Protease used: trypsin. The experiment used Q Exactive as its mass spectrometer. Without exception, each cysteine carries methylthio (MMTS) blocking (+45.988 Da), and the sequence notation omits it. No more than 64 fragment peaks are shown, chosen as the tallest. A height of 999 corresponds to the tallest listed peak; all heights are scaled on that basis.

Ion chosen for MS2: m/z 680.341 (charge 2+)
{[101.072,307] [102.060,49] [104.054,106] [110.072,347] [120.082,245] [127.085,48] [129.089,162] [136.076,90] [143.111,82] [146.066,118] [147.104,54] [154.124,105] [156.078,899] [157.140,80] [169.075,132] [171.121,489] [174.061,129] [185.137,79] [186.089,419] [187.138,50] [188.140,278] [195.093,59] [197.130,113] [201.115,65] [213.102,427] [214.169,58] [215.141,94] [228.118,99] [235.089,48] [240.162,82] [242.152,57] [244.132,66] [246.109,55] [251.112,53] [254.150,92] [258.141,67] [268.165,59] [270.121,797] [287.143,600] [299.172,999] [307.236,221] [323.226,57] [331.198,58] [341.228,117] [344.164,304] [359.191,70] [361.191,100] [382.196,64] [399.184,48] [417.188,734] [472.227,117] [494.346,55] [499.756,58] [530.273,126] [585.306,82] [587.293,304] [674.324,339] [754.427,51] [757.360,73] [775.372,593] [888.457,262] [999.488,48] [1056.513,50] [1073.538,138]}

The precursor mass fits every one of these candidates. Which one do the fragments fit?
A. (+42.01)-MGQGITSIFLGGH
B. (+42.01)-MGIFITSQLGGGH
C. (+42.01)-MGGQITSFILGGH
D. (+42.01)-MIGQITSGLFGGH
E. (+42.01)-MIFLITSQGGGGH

D

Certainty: 99%
Explained peaks: 156.078 is y1 | 213.102 is y2 | 270.121 is y3 | 417.188 is y4 | 530.273 is y5 | 587.293 is y6 | 674.324 is y7 | 775.372 is y8 | 888.457 is y9 | 1073.538 is y11 | 174.061 is b1 | 287.143 is b2 | 344.164 is b3 | 472.227 is b4 | 585.306 is b5 | 757.360 is y8-H2O | 999.488 is y10-NH3 | 499.756 is y10-H2O++ | 1056.513 is y11-NH3 | 146.066 is a1 | 186.089 is int GQ | 197.130 is int IT-H2O | 215.141 is int IT | 242.152 is int QI | 246.109 is int TSG | 299.172 is int IGQ | 359.191 is int ITSG | 101.072 is immonium Q | 104.054 is immonium M | 110.072 is immonium H | 120.082 is immonium F